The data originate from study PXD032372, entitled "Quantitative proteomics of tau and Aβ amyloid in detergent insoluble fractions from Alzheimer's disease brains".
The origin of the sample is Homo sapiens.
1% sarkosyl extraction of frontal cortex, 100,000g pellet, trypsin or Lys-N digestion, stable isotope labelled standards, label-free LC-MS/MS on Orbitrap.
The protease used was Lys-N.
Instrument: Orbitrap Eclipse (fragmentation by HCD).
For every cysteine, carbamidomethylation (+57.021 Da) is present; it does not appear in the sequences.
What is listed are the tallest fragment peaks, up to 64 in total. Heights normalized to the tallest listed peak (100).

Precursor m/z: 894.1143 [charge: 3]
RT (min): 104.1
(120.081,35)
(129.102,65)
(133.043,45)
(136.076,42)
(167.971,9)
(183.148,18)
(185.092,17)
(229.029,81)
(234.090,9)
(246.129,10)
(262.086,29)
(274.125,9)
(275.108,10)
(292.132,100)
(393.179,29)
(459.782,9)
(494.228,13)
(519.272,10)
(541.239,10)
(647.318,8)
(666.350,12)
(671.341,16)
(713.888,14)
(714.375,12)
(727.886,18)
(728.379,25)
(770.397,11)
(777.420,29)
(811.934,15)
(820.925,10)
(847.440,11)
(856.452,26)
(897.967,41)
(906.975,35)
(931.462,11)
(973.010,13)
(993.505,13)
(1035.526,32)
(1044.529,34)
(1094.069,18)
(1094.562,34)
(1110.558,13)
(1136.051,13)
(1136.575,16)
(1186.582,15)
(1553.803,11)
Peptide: KLTTPTYGDLNHLVSATMSGVTTCL
Confidence: strong, 90%
Formula: C115H190N30O39S2
Theoretical neutral mass: 2679.3248 Da
Mass error: -1.4 ppm
Intensity explained: 59%
Cleavages seen: 10 of 24
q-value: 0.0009
Specificity: one end was not made by the enzyme
Stretches of unproven order: K1-H12, M18-G20, C24-L25
Fragment annotation: 133.043 immonium C(cam), 136.076 immonium Y, 234.090 internal-TC-CO, 262.086 internal-TC, 292.132 y2, 393.179 y3, 494.228 y4, 671.341 b12²⁺, 727.886 b13²⁺, 777.420 b14²⁺, 811.934 b15-H2O²⁺, 820.925 b15²⁺, 847.440 b16-H2O²⁺, 856.452 b16²⁺, 897.967 b17-H2O²⁺, 906.975 b17²⁺, 1035.526 b20-H2O²⁺, 1044.529 b20²⁺, 1094.069 b21²⁺, 1094.562 b21²⁺ isotope, 1136.051 b22-NH3²⁺, 1186.582 b23-NH3²⁺, 1553.803 b14